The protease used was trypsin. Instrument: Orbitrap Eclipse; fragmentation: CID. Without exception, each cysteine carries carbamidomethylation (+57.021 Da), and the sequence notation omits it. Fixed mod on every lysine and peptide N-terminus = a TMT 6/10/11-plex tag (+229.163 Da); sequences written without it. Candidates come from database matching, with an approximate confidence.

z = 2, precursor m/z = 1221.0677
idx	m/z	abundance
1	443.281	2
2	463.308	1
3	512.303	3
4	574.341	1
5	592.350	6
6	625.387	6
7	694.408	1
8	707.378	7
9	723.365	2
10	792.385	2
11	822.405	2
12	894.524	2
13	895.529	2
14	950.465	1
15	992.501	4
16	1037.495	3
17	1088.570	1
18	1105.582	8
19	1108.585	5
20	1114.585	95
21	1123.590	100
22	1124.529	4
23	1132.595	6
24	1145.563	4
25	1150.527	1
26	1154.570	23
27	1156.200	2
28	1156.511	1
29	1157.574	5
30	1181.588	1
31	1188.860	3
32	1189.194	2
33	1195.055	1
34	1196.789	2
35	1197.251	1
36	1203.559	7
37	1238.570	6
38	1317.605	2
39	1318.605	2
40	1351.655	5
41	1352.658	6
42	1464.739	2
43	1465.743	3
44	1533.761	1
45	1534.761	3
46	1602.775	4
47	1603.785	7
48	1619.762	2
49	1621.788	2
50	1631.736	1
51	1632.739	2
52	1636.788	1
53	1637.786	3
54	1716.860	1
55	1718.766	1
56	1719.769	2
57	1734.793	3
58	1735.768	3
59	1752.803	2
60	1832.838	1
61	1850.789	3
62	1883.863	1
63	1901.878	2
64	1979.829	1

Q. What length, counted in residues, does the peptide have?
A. The peptide is 17 residues long.

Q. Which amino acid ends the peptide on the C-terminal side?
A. Lysine (K).

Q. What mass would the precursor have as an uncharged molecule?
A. 2440.121 Da, i.e. (m/z − 1.00728) × 2.

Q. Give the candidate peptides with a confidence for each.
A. NVS[Phospho]LSS[Phospho]IINSSQDDESK
Posterior probability: 85%
Not ruled out: NVS[Phospho]LS[Phospho]SIINSSQDDESK, probability 10%
The site of the modification is ambiguous.

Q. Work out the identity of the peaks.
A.
y_2 463.308
y_3 592.350
y_4 707.378
y_5 822.405
y_6 950.465
y_7 1037.495
y_8 1124.529
y_9 1238.570
y_10 1351.655
y_11 1464.739
y_12 1631.736
y_13 1718.766
b_2 443.281
b_4 723.365
b_8 1203.559
b_9 1317.605
y_3-H2O 574.341
y_12-H3PO4 1533.761
b_3-H3PO4 512.303
b_4-H3PO4 625.387
b_5-H2O 792.385
b_7-H3PO4 992.501
b_8-H3PO4 1105.582
b_13-H3PO4 1636.788
b_9 isotope 1318.605
y_10 isotope 1352.658
y_11 isotope 1465.743
y_13 isotope 1719.769

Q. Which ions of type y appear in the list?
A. y2, y3, y4, y5, y6, y7, y8, y9, y10, y11, y12 and y13.